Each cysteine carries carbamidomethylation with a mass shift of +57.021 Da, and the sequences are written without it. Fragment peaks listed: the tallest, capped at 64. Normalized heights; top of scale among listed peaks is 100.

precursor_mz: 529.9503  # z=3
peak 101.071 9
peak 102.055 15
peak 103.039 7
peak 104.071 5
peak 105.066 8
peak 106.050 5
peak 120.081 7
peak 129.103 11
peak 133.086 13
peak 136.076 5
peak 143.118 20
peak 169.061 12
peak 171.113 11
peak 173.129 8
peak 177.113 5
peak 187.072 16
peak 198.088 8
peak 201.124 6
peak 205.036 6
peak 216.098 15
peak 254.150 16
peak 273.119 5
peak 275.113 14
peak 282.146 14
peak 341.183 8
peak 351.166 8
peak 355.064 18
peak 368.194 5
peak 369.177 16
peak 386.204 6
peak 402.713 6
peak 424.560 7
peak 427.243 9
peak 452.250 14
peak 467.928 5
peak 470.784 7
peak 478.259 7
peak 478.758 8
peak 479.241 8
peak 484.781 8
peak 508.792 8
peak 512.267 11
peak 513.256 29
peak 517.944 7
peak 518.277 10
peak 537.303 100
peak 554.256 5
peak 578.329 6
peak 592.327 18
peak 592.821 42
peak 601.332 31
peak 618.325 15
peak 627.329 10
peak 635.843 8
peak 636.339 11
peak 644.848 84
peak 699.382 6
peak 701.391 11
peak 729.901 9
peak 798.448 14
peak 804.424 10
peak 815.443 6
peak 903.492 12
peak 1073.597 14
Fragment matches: [(101.071, "imm(Q)"), (102.055, "a1"), (106.050, "y1"), (143.118, "internal GL-CO"), (169.061, "b2-H2O"), (171.113, "internal GL"), (187.072, "b2"), (198.088, "internal SQ-H2O"), (201.124, "y2-H2O"), (216.098, "internal SQ"), (273.119, "internal SQG"), (282.146, "b3-H2O"), (369.177, "b4-H2O"), (386.204, "internal GLSQ"), (402.713, "y7(2+)"), (452.250, "y8(2+)"), (467.928, "y13(3+)"), (508.792, "y9(2+)"), (537.303, "y10(2+)"), (554.256, "b6-H2O"), (592.327, "y11-H2O(2+)"), (592.821, "y11-NH3(2+)"), (601.332, "y11(2+)"), (635.843, "y12-H2O(2+)"), (636.339, "y12-NH3(2+)"), (644.848, "y12(2+)"), (701.391, "y13(2+)"), (729.901, "y14(2+)"), (804.424, "y7"), (903.492, "y8"), (1073.597, "y10")]
Top candidate: EGLSQGLVDREKGLS
Conf.: 99%
Mods: none
Calculated mass: 1586.8264 Da
Explained intensity: 64%
Protein match: Chromogranin-A (CHGA, P10645)
Protein positions: 204-218
Protein's organism: Homo sapiens
Neutral mass: 1586.829 Da

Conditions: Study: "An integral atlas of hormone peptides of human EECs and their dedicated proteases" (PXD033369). This one is from Homo sapiens. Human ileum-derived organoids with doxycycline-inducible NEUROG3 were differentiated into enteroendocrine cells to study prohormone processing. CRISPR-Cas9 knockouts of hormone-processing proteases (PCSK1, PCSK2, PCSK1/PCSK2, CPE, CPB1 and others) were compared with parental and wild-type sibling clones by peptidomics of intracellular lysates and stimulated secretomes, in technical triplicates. Conditions of this sample: genotype: wild type. The spectra come from peptides that were not subjected to protease digestion. Note that the instrument was Orbitrap Exploris 480.